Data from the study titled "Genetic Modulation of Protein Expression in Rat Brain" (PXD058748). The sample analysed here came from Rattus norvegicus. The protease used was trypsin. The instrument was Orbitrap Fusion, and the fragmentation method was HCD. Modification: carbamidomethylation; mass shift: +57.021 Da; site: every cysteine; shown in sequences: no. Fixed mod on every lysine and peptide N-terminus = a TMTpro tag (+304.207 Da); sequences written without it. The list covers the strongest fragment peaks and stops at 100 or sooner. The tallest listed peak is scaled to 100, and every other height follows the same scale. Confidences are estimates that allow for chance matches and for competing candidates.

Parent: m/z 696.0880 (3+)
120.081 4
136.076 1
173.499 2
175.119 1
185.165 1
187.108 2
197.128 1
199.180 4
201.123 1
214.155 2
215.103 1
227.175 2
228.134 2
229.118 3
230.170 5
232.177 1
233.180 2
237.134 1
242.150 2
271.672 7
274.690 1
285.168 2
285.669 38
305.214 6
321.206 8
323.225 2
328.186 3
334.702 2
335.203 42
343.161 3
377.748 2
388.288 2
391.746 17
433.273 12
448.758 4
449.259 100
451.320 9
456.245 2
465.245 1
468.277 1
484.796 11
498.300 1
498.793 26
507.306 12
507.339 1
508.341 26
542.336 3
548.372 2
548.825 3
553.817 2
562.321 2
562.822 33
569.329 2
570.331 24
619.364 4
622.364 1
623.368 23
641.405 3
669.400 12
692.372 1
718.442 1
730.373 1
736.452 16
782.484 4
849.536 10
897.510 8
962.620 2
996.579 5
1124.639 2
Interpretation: QHVIDVQILLDGK
How sure: very strong, 99%
Formula: C82[13C]14H162N20[15N]4O26
Matched intensity: 84%
Cleavages seen: 12 of 12
Organism: Rattus norvegicus
Measured neutral mass: 2085.242 Da
Order taken from the database: none
Annotation: 451.320 y_1 | 508.341 y_2 | 623.368 y_3 | 736.452 y_4 | 849.536 y_5 | 962.620 y_6 | 433.273 b_1 | 570.331 b_2 | 285.669 b_2++ | 669.400 b_3 | 335.203 b_3++ | 782.484 b_4 | 391.746 b_4++ | 897.510 b_5 | 449.259 b_5++ | 996.579 b_6 | 498.793 b_6++ | 1124.639 b_7 | 562.822 b_7++ | 619.364 b_8++ | 718.442 y_4-H2O | 553.817 b_7-H2O++ | 542.336 a_2 | 641.405 a_3 | 187.108 DV-CO internal | 199.180 IL-CO internal | 201.123 ID-CO internal | 214.155 QI-CO internal | 215.103 DV internal | 227.175 IL internal | 228.134 VQ internal | 229.118 ID internal | 237.134 HV internal | 242.150 QI internal | 328.186 VID internal | 343.161 DVQ internal | 456.245 IDVQ internal | 465.245 HVID internal | 305.214 tag ion